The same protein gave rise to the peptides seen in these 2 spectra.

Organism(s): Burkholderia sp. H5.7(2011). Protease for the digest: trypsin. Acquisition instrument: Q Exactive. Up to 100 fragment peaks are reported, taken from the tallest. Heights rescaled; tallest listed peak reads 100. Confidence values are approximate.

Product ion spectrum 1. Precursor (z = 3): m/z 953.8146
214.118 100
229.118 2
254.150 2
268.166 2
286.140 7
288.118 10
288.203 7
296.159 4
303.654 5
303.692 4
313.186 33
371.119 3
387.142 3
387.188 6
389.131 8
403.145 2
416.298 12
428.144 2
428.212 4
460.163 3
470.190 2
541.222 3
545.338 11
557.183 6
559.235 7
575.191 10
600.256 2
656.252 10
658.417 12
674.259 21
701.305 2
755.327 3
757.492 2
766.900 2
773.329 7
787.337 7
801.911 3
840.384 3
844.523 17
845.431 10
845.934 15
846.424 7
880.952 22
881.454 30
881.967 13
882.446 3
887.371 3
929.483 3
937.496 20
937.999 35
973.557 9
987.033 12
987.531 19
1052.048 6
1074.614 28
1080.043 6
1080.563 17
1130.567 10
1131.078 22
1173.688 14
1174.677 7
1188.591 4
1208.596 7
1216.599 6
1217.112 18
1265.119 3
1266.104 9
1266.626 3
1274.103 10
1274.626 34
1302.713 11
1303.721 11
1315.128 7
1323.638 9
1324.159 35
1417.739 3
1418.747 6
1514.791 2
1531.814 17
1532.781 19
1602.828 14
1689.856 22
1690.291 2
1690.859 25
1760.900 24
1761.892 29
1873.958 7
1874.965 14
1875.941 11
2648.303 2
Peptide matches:
- NVVDGDTGEVIASANDEVTESVLEKLR | confident
Peaks accounted for:
* 288.203 = y2
* 416.298 = y3
* 545.338 = y4
* 658.417 = y5
* 757.492 = y6
* 844.523 = y7
* 973.557 = y8
* 1074.614 = y9
* 1173.688 = y10
* 1302.713 = y11
* 1417.739 = y12
* 1531.814 = y13
* 1602.828 = y14
* 801.911 = y14++
* 1689.856 = y15
* 845.431 = y15++
* 1760.900 = y16
* 880.952 = y16++
* 1873.958 = y17
* 937.496 = y17++
* 987.033 = y18++
* 1080.043 = y20++
* 1130.567 = y21++
* 1216.599 = y23++
* 1274.103 = y24++
* 1323.638 = y25++
* 214.118 = b2
* 313.186 = b3
* 428.212 = b4
* 600.256 = b6
* 701.305 = b7
* 887.371 = b9
* 1514.791 = y13-NH3
* 1265.119 = y24-H2O++
* 1315.128 = y25-NH3++
* 296.159 = b3-NH3
* 229.118 = internal EV
* 286.140 = internal GEV
* 288.118 = internal TGE
* 387.188 = internal TGEV
* 389.131 = internal DGDT
* 403.145 = internal DTGE
* 845.934 = y15++ M+1
* 881.454 = y16++ M+1
* 937.999 = y17++ M+1
* 987.531 = y18++ M+1
* 1131.078 = y21++ M+1
* 1303.721 = y11 M+1
* 1690.859 = y15 M+1
* 1761.892 = y16 M+1
* 1874.965 = y17 M+1

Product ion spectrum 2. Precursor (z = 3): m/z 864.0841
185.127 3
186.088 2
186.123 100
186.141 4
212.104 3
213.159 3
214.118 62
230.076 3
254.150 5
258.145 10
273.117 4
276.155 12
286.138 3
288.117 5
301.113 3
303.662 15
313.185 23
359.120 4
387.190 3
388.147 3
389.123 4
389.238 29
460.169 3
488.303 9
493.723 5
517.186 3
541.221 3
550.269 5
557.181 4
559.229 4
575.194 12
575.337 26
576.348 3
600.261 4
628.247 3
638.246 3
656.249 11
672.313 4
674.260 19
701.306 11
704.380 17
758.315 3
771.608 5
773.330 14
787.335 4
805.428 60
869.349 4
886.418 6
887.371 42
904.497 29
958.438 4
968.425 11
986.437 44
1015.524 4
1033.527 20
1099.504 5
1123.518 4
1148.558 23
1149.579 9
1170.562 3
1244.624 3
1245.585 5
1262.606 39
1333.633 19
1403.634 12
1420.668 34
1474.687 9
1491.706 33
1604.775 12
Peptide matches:
- NVVDGDTGEVIASANDEVTESVLEK | confident
Peaks accounted for:
* 276.155 = y2
* 389.238 = y3
* 488.303 = y4
* 575.337 = y5
* 704.380 = y6
* 805.428 = y7
* 904.497 = y8
* 1033.527 = y9
* 1148.558 = y10
* 1262.606 = y11
* 1333.633 = y12
* 1420.668 = y13
* 1491.706 = y14
* 1604.775 = y15
* 214.118 = b2
* 313.185 = b3
* 600.261 = b6
* 701.306 = b7
* 887.371 = b9
* 986.437 = b10
* 1170.562 = b12
* 258.145 = y2-H2O
* 1015.524 = y9-H2O
* 1245.585 = y11-NH3
* 1403.634 = y13-NH3
* 1474.687 = y14-NH3
* 869.349 = b9-H2O
* 968.425 = b10-H2O
* 186.123 = a2
* 958.438 = a10
* 185.127 = internal IA
* 186.088 = internal AN
* 213.159 = internal VI
* 230.076 = internal ND
* 273.117 = internal SAN
* 286.138 = internal GEV
* 288.117 = internal TGE
* 301.113 = internal AND
* 359.120 = internal NDE
* 388.147 = internal SAND

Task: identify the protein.
DNA-directed RNA polymerase subunit beta (rpoB, A0A2S8I1E8, Burkholderia cepacia).

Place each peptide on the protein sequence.
NVVDGDTGEVIASANDEVTESVLEK (306-330), NVVDGDTGEVIASANDEVTESVLEKLR (306-332).

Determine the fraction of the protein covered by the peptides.
Coverage by residue: 27 of 1368 (2%).